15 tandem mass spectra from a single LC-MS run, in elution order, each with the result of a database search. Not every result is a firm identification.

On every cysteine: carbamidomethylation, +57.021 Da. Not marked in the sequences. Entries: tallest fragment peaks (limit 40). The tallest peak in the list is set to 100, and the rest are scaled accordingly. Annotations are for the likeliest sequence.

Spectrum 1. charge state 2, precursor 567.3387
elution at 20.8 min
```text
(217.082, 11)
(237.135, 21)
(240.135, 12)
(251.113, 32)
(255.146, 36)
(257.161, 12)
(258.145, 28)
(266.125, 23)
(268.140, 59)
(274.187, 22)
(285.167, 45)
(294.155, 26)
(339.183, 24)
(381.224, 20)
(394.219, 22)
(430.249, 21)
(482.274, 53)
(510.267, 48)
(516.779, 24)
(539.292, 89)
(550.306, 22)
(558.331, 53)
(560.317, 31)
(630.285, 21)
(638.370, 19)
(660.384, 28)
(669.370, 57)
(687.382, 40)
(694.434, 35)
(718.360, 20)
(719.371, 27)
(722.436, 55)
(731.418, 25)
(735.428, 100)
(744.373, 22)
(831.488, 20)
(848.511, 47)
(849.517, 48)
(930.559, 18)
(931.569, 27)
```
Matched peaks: y2 at 274.187, y6 at 638.370, y7 at 735.428, y8 at 848.511, b2 at 285.167, b7 at 722.436, b8++ at 430.249, y2-NH3 at 257.161, y3-NH3 at 394.219, y5-NH3 at 550.306, y8-NH3 at 831.488, b2-NH3 at 268.140, b3-NH3 at 381.224, a7 at 694.434, p-NH3++ at 558.331, internal GVH at 294.155, y8 iso1 at 849.517
Likeliest peptide: QRLPAGVHVR isolated at M+1 (prob. 0.99)

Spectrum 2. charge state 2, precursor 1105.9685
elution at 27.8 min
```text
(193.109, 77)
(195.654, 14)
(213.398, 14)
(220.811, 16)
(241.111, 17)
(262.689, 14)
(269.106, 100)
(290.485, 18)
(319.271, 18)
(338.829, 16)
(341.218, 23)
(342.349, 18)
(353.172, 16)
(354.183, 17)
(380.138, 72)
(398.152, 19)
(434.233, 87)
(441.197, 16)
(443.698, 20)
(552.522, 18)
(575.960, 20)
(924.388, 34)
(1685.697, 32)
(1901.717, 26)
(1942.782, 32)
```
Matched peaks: y4 at 434.233, y9 at 924.388, b2 at 269.106, b3 at 398.152, b3-H2O at 380.138, a2 at 241.111
Likeliest peptide: HMEQTMDNTVVCGTGDTSAR isolated at M+1 (prob. 0.55) / something unlisted (prob. 0.45)

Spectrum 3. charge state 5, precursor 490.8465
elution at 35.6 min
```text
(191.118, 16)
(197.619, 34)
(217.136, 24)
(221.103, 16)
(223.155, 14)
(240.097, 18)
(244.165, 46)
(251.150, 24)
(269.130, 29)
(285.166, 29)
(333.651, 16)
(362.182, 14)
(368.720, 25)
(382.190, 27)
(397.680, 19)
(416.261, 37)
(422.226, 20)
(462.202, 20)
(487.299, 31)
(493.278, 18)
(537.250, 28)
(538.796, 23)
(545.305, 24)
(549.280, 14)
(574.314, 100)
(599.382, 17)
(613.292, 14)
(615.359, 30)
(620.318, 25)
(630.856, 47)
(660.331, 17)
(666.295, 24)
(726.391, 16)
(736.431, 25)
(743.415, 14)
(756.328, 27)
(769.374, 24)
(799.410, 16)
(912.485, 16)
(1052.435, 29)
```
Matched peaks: y3 at 416.261, y4 at 545.305, y5 at 660.331, y8++ at 538.796, y9++ at 574.314, y10++ at 630.856, b2 at 285.166, b3 at 422.226, b4 at 537.250, b4++ at 269.130, b5 at 666.295, b5++ at 333.651, b6++ at 397.680, b7++ at 462.202, b8 at 1052.435, y6-NH3 at 799.410, y7-NH3 at 912.485, internal HI-CO at 223.155, internal HI at 251.150
Likeliest peptide: RQHDEQEEHIAFLRDEQLR isolated at M+1 (prob. 0.99)

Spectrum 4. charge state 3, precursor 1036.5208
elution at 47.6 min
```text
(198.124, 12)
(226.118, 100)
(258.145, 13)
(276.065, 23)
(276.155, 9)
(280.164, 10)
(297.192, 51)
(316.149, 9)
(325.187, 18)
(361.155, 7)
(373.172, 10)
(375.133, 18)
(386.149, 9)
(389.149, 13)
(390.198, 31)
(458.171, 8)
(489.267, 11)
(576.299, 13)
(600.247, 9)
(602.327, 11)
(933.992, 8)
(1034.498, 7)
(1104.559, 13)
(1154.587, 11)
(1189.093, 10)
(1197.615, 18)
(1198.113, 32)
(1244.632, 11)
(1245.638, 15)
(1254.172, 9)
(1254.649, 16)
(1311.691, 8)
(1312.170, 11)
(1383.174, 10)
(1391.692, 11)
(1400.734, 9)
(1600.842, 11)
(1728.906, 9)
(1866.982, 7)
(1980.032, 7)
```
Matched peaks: y2 at 276.155, y3 at 390.198, y4 at 489.267, y5 at 576.299, y10 at 1034.498, y12 at 1244.632, y13 at 1400.734, y15 at 1600.842, y16 at 1728.906, y18 at 1980.032, y20++ at 1104.559, y22++ at 1197.615, y23++ at 1254.172, y24++ at 1311.691, y25++ at 1391.692, b3 at 226.118, b4 at 325.187, b6 at 600.247, y2-H2O at 258.145, y3-NH3 at 373.172, y22-NH3++ at 1189.093, y23-NH3++ at 1245.638, y25-NH3++ at 1383.174, a3 at 198.124, a4 at 297.192, internal CD at 276.065, internal DIS at 316.149, internal CLS at 361.155, internal VCD at 375.133, internal CDI at 389.149, y22++ iso1 at 1198.113
Likeliest peptide: GPAVCDISVEVNHQTVRPIAGGCLSVNEK isolated at M+1 (prob. 0.95)

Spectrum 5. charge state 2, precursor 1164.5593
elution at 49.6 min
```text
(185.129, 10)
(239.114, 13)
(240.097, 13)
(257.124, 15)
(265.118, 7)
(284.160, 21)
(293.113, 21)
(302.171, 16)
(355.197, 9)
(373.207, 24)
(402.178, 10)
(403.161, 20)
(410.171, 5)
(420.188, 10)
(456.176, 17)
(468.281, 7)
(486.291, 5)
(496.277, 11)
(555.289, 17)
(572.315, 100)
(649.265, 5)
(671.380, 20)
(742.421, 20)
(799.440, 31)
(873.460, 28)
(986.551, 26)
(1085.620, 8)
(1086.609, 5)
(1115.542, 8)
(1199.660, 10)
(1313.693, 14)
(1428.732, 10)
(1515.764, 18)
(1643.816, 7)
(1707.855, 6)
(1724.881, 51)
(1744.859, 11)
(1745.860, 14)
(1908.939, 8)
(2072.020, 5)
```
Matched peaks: y6 at 572.315, y7 at 671.380, y8 at 742.421, y9 at 873.460, y10 at 986.551, y11 at 1085.620, y12 at 1199.660, y13 at 1313.693, y14 at 1428.732, y15 at 1515.764, y16 at 1643.816, y17 at 1744.859, b2 at 257.124, b3 at 420.188, y6-NH3 at 555.289, b2-H2O at 239.114, b2-NH3 at 240.097, b3-H2O at 402.178, b3-NH3 at 403.161, internal YT at 265.118, internal VPAS at 355.197, y17 iso1 at 1745.860
Likeliest peptide: QQYYTQSDNNVIMAVPASAAR isolated at M+1 (prob. 0.99)

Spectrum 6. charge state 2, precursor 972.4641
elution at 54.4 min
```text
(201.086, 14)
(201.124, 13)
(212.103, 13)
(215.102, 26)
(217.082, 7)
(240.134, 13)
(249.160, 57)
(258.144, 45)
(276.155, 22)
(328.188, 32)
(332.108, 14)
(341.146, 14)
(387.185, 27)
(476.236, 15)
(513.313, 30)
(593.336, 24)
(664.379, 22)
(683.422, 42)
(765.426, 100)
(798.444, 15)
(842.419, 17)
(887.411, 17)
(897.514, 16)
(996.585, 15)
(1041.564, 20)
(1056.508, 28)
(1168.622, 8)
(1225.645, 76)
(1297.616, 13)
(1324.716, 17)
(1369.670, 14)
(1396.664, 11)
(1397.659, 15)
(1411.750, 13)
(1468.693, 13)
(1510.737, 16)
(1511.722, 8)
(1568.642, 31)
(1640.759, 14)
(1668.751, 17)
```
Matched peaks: y2 at 276.155, y4 at 476.236, y8 at 887.411, y12 at 1468.693, b2 at 215.102, b3 at 328.188, b8 at 1056.508, b11 at 1396.664, y2-H2O at 258.144, y3-H2O at 387.185, internal PNE at 341.146, b11 iso1 at 1397.659
Likeliest peptide: VDLFFYRDPNEAAEEK isolated at M+1 (prob. 0.90)

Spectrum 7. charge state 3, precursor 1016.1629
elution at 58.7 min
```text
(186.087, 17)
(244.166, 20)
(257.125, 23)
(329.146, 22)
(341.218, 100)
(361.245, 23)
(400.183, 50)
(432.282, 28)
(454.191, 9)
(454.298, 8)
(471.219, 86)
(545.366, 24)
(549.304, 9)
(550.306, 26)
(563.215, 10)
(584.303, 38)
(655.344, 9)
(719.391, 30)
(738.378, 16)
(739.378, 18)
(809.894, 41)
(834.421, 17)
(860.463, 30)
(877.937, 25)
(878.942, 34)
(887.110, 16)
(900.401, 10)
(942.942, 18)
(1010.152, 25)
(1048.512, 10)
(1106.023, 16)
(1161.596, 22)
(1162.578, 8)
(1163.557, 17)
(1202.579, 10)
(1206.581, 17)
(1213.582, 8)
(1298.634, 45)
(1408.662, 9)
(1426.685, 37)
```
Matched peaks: y6 at 719.391, y7 at 834.421, y9 at 1048.512, y10 at 1161.596, y14++ at 809.894, b14 at 1426.685, b21++ at 1106.023, b22++ at 1163.557, b14-H2O at 1408.662
Likeliest peptide: EAADRVAIEGAEVDARDDIVDDVMTVNR isolated at M+2 (prob. 0.60) / something unlisted (prob. 0.40)

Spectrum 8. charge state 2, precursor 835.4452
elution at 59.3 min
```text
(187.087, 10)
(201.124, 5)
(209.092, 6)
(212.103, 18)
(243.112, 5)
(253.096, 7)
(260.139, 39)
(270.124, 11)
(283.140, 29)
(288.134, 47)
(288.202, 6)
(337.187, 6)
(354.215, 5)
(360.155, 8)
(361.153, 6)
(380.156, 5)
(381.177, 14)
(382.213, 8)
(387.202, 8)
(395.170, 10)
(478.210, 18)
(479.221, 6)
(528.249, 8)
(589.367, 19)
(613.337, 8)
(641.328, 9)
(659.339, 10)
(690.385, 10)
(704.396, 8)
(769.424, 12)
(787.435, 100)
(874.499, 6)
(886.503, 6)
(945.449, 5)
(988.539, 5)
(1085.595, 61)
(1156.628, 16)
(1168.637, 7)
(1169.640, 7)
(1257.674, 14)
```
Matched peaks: y6 at 690.385, y7 at 787.435, y8 at 886.503, y11 at 1168.637, b2 at 288.134, b3 at 387.202, y7-H2O at 769.424, b2-H2O at 270.124, a2 at 260.139, internal NP at 212.103, internal PNA at 283.140, internal PPGE at 381.177, internal PPGEF at 528.249, internal PPGEFL at 641.328, y11 iso1 at 1169.640
Likeliest peptide: TWVNPNAVPPGEFLK isolated at M+1 (prob. 0.90)

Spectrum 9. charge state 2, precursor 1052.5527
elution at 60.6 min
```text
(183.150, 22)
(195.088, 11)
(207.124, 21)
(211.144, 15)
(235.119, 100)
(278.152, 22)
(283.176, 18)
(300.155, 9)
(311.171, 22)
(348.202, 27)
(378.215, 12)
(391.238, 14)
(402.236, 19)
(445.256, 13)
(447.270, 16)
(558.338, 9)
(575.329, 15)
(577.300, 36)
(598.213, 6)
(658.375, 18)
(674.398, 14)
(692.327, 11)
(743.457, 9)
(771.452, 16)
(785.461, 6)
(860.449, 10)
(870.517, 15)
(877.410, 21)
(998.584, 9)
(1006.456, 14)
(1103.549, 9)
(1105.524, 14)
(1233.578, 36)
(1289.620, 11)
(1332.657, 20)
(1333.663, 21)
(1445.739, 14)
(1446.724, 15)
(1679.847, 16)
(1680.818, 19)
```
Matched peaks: y2 at 278.152, y3 at 391.238, y5 at 577.300, y6 at 692.327, y9 at 877.410, y10 at 1006.456, y11 at 1105.524, y13 at 1233.578, y14 at 1332.657, y15 at 1445.739, y17 at 1679.847, b4 at 311.171, b7 at 658.375, b8 at 771.452, b9 at 870.517, b11 at 998.584, a4 at 283.176, a8 at 743.457, internal PL-CO at 183.150, internal PH-CO at 207.124, internal PL at 211.144, internal PH at 235.119, internal AVE at 300.155, internal LPH at 348.202, internal PLPH at 445.256, internal PHLV at 447.270, internal PLPHL at 558.338, internal PHLVGA at 575.329, y14 iso1 at 1333.663
Likeliest peptide: GGVPLPHLVGAVEGGADGELMK isolated at M+1 (prob. 0.99)

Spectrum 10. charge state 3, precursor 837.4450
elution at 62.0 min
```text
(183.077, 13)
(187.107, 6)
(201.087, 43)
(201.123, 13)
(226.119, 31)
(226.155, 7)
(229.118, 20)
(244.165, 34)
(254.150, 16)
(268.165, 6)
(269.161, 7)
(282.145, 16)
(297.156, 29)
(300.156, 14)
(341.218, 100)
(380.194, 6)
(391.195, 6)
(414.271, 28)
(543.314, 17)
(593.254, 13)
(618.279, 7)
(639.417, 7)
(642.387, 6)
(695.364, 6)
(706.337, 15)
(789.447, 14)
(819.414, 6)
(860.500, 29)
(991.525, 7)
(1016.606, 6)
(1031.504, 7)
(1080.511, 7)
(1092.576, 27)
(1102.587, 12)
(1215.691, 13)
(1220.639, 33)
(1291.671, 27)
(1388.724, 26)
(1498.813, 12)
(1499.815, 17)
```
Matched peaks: y2 at 244.165, y3 at 341.218, y6 at 639.417, y13 at 1498.813, b2 at 201.087, b3 at 300.156, y2-H2O at 226.155, b2-H2O at 183.077, b3-H2O at 282.145, internal PELYD at 618.279, y13 iso1 at 1499.815
Likeliest peptide: EAVEFPLSHPELYDEIGIKPPK isolated at M+2 (prob. 0.90)

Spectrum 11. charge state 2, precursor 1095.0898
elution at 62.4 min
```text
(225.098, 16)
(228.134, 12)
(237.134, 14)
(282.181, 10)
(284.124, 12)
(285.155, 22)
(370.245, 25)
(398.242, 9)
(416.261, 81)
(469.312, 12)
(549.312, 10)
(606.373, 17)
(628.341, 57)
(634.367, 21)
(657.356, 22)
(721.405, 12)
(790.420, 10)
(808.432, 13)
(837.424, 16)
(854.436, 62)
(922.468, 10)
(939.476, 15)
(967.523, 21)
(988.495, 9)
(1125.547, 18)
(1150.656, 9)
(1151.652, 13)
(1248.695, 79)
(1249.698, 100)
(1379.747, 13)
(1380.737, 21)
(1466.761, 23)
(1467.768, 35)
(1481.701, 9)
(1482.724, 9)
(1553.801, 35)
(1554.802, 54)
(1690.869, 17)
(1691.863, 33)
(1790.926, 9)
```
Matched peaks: y4 at 416.261, y6 at 628.341, y8 at 854.436, y9 at 967.523, y11 at 1151.652, y12 at 1248.695, y13 at 1379.747, y14 at 1466.761, y15 at 1553.801, y16 at 1690.869, b3 at 228.134, b4 at 285.155, b5 at 398.242, b7 at 634.367, b8 at 721.405, b9 at 808.432, b10 at 939.476, b9-H2O at 790.420, a5 at 370.245, a7 at 606.373, internal HS at 225.098, internal VH at 237.134, internal PAL at 282.181, internal PDA at 284.124, y12 iso1 at 1249.698, y14 iso1 at 1467.768, y15 iso1 at 1554.802, y16 iso1 at 1691.863
Likeliest peptide: GIGGLVHSSMPALLPEPDAVAR isolated at M+2 (prob. 0.99)

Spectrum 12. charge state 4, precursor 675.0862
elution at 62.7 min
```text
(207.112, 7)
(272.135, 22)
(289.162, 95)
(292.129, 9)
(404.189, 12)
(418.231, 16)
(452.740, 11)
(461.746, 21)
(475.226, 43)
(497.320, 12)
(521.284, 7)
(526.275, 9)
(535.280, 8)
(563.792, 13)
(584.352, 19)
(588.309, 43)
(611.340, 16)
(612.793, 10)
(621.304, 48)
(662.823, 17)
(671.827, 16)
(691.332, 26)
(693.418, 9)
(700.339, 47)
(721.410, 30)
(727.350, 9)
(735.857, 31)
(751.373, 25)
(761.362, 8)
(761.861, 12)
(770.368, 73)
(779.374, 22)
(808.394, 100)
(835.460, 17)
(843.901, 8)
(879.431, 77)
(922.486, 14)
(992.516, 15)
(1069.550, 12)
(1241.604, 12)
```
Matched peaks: y2 at 289.162, y3 at 404.189, y4 at 475.226, y5 at 588.309, y6 at 751.373, y7 at 808.394, y8 at 879.431, y9 at 992.516, b4 at 497.320, b5 at 584.352, b6 at 721.410, b7 at 835.460, b7++ at 418.231, b8 at 922.486, b8++ at 461.746, b9 at 1069.550, b9++ at 535.280, b10++ at 563.792, b11 at 1241.604, b11++ at 621.304, b12++ at 671.827, b13++ at 700.339, b14++ at 735.857, b15++ at 779.374, y2-NH3 at 272.135, b8-H2O++ at 452.740, b9-H2O++ at 526.275, b11-NH3++ at 612.793, b12-H2O++ at 662.823, b13-H2O++ at 691.332, b14-NH3++ at 727.350, b15-H2O++ at 770.368, b16-H2O++ at 843.901, a6 at 693.418, internal SFG at 292.129
Likeliest peptide: RLNLSHNSFGDTGASFLAGYLADNR isolated at M+1 (prob. 0.99)

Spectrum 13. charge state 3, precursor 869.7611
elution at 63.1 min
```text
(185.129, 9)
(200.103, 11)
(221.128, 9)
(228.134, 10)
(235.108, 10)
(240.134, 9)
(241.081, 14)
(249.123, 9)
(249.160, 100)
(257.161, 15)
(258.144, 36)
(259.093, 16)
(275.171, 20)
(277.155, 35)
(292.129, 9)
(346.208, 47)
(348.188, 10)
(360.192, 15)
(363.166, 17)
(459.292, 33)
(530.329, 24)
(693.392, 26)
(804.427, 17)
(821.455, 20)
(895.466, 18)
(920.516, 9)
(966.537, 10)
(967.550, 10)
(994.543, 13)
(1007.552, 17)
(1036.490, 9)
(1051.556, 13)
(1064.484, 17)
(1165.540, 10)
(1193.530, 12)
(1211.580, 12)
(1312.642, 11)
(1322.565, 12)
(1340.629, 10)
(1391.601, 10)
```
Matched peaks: y2 at 275.171, y3 at 346.208, y4 at 459.292, y5 at 530.329, y6 at 693.392, y7 at 821.455, y8 at 920.516, y9 at 1007.552, b2 at 277.155, b7 at 895.466, b8 at 994.543, b9 at 1051.556, b10 at 1211.580, b11 at 1340.629, y2-H2O at 257.161, y2-NH3 at 258.144, y7-NH3 at 804.427, b3-H2O at 360.192, a2 at 249.160, a8 at 966.537, a11 at 1312.642, internal AL at 185.129, internal AQ at 200.103, internal TF-CO at 221.128, internal VQ at 228.134, internal YA at 235.108, internal EE-H2O at 241.081, internal TF at 249.123, internal EE at 259.093, internal QY at 292.129, internal QYA at 363.166
Likeliest peptide: YLTFVRDVGCEEESVQYALAQK isolated at M+2 (prob. 0.99)

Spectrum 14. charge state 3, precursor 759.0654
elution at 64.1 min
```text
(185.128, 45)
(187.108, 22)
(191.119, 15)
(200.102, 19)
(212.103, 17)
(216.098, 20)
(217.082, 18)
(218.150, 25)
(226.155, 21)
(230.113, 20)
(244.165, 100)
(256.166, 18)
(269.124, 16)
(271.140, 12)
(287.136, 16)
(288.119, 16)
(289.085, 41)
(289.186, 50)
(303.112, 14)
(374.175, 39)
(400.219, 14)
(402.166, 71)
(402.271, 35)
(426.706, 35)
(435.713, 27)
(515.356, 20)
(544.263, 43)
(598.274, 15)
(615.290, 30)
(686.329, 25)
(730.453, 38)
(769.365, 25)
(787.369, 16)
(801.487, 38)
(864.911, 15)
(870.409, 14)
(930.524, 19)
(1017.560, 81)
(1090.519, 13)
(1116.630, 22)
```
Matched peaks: y2 at 218.150, y3 at 289.186, y4 at 402.271, y5 at 515.356, y7 at 730.453, y8 at 801.487, y9 at 930.524, y10 at 1017.560, y11 at 1116.630, b2 at 185.128, b3 at 256.166, b5 at 544.263, b6 at 615.290, b7 at 686.329, b8 at 787.369, b6-NH3 at 598.274, b8-H2O at 769.365, b9-H2O at 870.409, internal VS at 187.108, internal AQ at 200.102, internal TQ-H2O at 212.103, internal SQ at 216.098, internal SE at 217.082, internal TQ at 230.113, internal ASQ-H2O at 269.124, internal AAQ at 271.140, internal ASQ at 287.136, internal SEA at 288.119, internal CAA at 303.112, internal ASQL at 400.219
Likeliest peptide: LAAQCAATTQAAVSEASQLLAAK isolated at M+1 (prob. 0.99)

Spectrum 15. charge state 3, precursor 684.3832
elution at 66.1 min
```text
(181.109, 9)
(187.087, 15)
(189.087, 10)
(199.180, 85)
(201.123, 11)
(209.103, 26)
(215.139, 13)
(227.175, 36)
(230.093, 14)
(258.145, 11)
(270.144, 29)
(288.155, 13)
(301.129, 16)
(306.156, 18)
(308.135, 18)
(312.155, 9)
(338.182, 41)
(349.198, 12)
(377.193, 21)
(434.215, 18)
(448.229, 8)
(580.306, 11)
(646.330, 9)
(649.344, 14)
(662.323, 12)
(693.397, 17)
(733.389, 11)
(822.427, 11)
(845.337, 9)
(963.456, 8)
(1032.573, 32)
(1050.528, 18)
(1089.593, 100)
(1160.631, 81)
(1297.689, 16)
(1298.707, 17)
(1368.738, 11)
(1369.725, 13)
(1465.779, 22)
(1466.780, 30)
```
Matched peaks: y2 at 338.182, y4 at 580.306, y5 at 693.397, y6 at 822.427, y8 at 1032.573, y9 at 1089.593, y10 at 1160.631, y11 at 1297.689, y11++ at 649.344, y12 at 1368.738, y13 at 1465.779, y13++ at 733.389, b2 at 227.175, a2 at 199.180, internal AH-CO at 181.109, internal TS at 189.087, internal AH at 209.103, internal LT at 215.139, internal SVA at 258.145, internal TSV-H2O at 270.144, internal TSV at 288.155, internal PAH at 306.156, internal APAH at 377.193, internal PAHAG at 434.215, y13 iso1 at 1466.780
Likeliest peptide: LLTSVAPAHAGPLELLEYR isolated at M+1 (prob. 0.99)

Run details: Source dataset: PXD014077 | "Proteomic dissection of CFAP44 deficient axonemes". Species sampled: Leishmania mexicana MHOM/GT/2001/U1103. The study asks how loss of the axonemal protein CFAP44 changes the protein composition of the Leishmania mexicana flagellar axoneme. Flagellar skeletons were purified from CFAP44 knockout promastigotes and the parental Cas9 T7 line and compared by label-free quantitative proteomics. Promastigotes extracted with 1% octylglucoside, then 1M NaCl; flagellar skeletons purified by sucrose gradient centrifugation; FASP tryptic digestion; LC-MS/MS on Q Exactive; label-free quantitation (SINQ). Recorded for this sample: strain: MHOM/GT/2001/U1103 Cas9 T7; material: flagellar skeletons (axonemes) of promastigotes; genotype: parental (Cas9 T7); extract: detergent- and salt-insoluble flagellar skeleton fraction. Peptides were generated by digestion with trypsin. Acquired on Q Exactive with HCD.